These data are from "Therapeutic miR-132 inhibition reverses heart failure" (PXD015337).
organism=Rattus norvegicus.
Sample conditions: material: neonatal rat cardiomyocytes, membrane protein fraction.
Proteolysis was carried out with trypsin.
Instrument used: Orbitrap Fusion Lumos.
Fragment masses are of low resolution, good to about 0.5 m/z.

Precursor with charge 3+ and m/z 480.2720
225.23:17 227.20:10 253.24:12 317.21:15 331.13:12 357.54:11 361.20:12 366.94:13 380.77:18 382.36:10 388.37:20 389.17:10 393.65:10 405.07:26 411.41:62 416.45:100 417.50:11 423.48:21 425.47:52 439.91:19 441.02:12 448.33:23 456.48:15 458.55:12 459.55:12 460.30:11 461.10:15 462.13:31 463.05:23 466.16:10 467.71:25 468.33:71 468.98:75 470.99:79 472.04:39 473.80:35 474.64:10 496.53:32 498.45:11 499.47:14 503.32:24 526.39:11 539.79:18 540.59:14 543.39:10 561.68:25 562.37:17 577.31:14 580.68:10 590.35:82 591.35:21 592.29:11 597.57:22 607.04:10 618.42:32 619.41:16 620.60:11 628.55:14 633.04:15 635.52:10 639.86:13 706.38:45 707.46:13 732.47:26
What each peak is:
- 317.21: y3 +AAR
- 388.37: y4 +A
- 503.32: y5 +D
- 590.35: y6 +S
- 425.47: b8^2
- 468.98: b9^2 +S
- 526.39: b10^2 +D
- 597.57: b12^2 +AA
- 633.04: b13^2 +A
- 591.35: y6 13C
Candidate: HLVILSSVSDAAAR, 99%
PTMs: none; Molecular formula: C62H107N19O20; Calculated mass: 1437.7940 Da; Mass error: +0.1 ppm; Matched intensity: 22%; Protein match: Alpha-mannosidase (Man2b1, F7FG85); Residues: 853-866; Organism: Rattus norvegicus; Neutral mass: 1437.794 Da; Order not shown by the fragments: H1-V8